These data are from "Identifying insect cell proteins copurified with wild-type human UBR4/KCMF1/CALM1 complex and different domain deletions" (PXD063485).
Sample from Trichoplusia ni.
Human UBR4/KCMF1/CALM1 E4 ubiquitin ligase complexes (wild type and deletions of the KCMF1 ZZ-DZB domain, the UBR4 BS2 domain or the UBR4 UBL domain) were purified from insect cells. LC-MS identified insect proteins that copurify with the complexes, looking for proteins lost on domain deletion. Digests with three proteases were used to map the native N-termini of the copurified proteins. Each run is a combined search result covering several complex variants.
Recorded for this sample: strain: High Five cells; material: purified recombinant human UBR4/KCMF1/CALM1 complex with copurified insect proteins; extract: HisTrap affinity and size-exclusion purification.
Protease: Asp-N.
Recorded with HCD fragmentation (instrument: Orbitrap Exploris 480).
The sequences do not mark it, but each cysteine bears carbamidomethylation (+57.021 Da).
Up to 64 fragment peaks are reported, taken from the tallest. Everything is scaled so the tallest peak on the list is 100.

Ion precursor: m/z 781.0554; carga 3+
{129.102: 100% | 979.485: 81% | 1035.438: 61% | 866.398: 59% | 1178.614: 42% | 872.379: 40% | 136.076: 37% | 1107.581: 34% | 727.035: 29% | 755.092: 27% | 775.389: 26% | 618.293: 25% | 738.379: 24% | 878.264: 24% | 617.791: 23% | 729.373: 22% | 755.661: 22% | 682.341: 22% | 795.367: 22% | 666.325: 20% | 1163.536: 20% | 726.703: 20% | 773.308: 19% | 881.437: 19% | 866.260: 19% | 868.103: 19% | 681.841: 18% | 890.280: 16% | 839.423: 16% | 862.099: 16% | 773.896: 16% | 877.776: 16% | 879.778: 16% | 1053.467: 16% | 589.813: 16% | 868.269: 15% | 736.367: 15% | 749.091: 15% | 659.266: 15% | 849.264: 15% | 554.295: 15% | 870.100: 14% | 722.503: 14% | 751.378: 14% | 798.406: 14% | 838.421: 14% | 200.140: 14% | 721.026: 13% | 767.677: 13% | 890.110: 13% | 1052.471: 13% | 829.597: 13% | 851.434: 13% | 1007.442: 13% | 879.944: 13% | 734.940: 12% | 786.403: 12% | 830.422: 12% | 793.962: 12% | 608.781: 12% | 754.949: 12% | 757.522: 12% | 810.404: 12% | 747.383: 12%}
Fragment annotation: y5+ = 666.325; y6+ +E = 795.367; y7+ +A = 866.398; y8+ +L = 979.485; y9+ +K = 1107.581; y9++ = 554.295; y10+ +A = 1178.614; y10++ = 589.813; b5+ = 659.266; b6+ +N = 773.308; b7+ +V = 872.379; b8+ +Y = 1035.438; b9+ +K = 1163.536; b10++ +A = 617.791; b11++ +K = 681.841; b12++ +L = 738.379; b13++ +A = 773.896; b14++ +E = 838.421; b10-H2O++ = 608.781; b12-H2O++ = 729.373; a8+ = 1007.442; parent-NH3+++ = 775.389; internal KA = 200.140; Y immonium = 136.076; b10++ isotope = 618.293; b11++ isotope = 682.341
Proposed peptide: [+42.0106]-SEREDNVYKAKLAEQAERY, secure
Calculated mass: 2340.1346 Da | Share of listed intensity explained: 51% | Bond coverage: 10 of 18 | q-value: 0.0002 | Source protein: 14-3-3 protein epsilon (LOC113503197, A0A7E5WJF7) | Neutral mass: 2340.144 Da